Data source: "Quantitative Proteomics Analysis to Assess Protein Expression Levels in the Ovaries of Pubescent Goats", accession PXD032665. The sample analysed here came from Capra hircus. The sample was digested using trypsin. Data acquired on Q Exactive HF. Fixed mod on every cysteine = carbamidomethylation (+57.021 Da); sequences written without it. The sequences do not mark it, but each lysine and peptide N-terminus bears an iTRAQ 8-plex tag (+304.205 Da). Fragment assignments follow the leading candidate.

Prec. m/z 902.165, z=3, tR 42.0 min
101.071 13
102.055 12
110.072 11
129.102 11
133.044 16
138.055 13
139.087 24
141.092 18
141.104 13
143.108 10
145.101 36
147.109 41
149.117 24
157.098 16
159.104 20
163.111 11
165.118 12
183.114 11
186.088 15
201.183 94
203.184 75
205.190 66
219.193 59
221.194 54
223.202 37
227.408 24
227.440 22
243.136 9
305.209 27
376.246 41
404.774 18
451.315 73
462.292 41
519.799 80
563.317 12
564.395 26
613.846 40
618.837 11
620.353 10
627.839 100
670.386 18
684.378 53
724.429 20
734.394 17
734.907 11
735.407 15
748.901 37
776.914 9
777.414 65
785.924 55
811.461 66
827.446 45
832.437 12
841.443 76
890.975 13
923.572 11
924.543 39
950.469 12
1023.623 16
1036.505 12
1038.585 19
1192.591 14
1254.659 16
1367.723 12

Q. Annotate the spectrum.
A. {"y1": 451.32, "y2": 564.40, "y3": 724.43, "y4": 811.46, "y5": 924.54, "y6": 1023.62, "b1": 376.25, "b2²⁺": 404.77, "b3": 923.57, "b3²⁺": 462.29, "b4": 1038.59, "b4²⁺": 519.80, "b5²⁺": 563.32, "b6": 1254.66, "b6²⁺": 627.84, "b7²⁺": 684.38, "b8²⁺": 748.90, "b9²⁺": 777.41, "b10²⁺": 841.44, "b11²⁺": 890.98, "b6-H2O²⁺": 618.84, "b10-H2O²⁺": 832.44, "internal GQ": 186.09, "immonium Q": 101.07, "immonium E": 102.06, "immonium C(cam)": 133.04, "tag ion": 305.21}

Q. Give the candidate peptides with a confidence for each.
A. AKDDSELEGQVISCLK
Match confidence: 0.99
Could also be: none

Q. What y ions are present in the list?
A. y1, y2, y3, y4, y5 and y6.

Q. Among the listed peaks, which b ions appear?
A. b1, b2, b3, b4, b5, b6, b7, b8, b9, b10 and b11.

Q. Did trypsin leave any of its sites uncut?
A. Missed sites: 1, after K2.